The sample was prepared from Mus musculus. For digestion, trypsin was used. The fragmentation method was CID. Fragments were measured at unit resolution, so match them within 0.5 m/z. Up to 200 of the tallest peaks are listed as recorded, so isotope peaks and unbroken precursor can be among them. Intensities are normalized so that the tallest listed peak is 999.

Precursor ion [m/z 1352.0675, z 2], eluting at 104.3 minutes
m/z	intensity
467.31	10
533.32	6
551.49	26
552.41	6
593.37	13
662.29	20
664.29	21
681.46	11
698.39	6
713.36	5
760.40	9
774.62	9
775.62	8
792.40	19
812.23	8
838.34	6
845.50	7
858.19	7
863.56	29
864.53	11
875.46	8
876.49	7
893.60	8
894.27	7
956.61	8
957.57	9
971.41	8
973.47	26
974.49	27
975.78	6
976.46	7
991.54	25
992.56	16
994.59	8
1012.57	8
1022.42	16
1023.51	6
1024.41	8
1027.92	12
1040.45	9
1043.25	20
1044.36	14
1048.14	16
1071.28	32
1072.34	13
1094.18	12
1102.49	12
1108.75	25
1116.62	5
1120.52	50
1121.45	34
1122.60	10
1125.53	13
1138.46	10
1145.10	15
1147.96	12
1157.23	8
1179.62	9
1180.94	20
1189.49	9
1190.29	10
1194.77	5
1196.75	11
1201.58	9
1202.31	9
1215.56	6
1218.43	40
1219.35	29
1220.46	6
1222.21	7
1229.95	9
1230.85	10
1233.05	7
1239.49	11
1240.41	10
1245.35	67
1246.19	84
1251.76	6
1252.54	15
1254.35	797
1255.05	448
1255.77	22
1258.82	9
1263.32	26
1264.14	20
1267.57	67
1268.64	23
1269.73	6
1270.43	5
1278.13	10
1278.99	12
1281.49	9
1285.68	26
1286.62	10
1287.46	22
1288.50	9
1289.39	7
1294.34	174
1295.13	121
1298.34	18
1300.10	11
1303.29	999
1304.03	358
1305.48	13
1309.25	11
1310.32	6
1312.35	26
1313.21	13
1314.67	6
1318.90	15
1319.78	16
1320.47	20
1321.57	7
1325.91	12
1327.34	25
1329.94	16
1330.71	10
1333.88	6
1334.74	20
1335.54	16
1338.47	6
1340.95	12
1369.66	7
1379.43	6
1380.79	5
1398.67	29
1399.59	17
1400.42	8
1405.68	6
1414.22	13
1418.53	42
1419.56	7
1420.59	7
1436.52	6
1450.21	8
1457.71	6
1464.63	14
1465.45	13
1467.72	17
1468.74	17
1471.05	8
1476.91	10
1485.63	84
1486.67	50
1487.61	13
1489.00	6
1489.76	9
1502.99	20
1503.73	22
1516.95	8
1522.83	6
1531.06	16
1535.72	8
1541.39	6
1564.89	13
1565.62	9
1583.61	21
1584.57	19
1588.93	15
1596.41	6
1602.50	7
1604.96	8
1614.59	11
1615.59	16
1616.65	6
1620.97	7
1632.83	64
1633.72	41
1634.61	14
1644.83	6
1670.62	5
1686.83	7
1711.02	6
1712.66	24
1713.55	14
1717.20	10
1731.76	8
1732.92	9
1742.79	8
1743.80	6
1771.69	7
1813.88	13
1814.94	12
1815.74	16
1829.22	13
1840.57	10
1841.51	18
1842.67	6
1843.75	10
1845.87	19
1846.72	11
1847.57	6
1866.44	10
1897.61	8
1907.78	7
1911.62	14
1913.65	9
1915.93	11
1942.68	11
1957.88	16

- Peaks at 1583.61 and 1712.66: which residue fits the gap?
  The two peaks differ by 129.05; this matches glutamate (E), residue mass 129.04.

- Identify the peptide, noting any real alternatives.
  [Gln->pyro-Glu]-QAQRGS[Phospho]S[Phospho]NVFSMFEQAQIQEFK
How sure: 99%

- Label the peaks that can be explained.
  551.49 (y4); 552.41 (y4 13C); 664.29 (y5); 863.56 (y7); 864.53 (y7 13C); 974.49 (y8-NH3); 991.54 (y8); 992.56 (y8 13C); 1043.25 (a9); 1071.28 (b9); 1072.34 (b9 13C); 1218.43 (b10); 1219.35 (b10 13C); 1267.57 (y10); 1268.64 (y10 13C); 1287.46 (b11-H2O); 1288.50 (b11-H2O 13C); 1303.29 (p-H3PO4++); 1398.67 (y11); 1399.59 (y11 13C); 1418.53 (b12-H2O); 1419.56 (b12-H2O 13C); 1485.63 (y12 or b13-H3PO4); 1583.61 (b13); 1584.57 (b13 13C); 1632.83 (y13); 1633.72 (y13 13C); 1712.66 (b14); 1713.55 (b14 13C)